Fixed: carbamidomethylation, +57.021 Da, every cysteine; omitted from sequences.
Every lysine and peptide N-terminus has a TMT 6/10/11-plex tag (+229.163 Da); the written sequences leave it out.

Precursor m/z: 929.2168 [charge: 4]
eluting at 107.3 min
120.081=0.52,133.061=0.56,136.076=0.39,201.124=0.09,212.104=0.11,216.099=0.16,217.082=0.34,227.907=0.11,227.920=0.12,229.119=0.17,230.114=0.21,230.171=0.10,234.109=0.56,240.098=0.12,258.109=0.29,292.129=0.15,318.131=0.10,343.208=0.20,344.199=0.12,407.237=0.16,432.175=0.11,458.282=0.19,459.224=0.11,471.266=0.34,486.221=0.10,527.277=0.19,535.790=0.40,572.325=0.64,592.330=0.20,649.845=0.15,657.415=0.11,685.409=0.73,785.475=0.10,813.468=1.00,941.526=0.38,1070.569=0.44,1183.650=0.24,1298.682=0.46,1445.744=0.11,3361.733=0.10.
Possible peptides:
* LDNLQQEIDFLTALYQAELSQMQTQISETN 0.90
PTMs: only the fixed ones
Molecular formula: C158[13C]4H258N39[15N]O57S
Protein: Keratin, type II cytoskeletal 1 (KRT1, P04264)
Position in protein: 305-334
Taxon: Homo sapiens
Specificity: one end was not made by the enzyme
Order not fixed by the main ion series: L1-D2, L11-E28
Annotation: [(120.081, "immonium F"), (133.061, "y1"), (136.076, "immonium Y"), (201.124, "LS internal"), (212.104, "QT-18 internal"), (216.099, "y2-18"), (217.082, "y2-17"), (229.119, "ID internal"), (230.114, "QT internal"), (230.171, "whole tag"), (234.109, "y2"), (240.098, "QE-18 internal"), (258.109, "QE internal"), (292.129, "YQ internal"), (318.131, "SET internal"), (432.175, "y4-18"), (458.282, "b2"), (486.221, "QEID internal"), (572.325, "b3"), (657.415, "a4"), (685.409, "b4"), (785.475, "a5"), (813.468, "b5"), (941.526, "b6"), (1070.569, "b7"), (1183.650, "b8"), (1298.682, "b9"), (1445.744, "b10")]

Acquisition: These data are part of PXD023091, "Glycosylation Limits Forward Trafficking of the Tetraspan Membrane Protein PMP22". Sample species: Homo sapiens. Conditions of this sample: strain: HEK293; material: cell lysate; treatment: anti-myc co-immunoprecipitation (PMP22 bait); extract: anti-myc immunoprecipitate; method: TMT 6-plex, MudPIT LC-MS/MS. Proteins were digested with trypsin. The fragmentation method was HCD.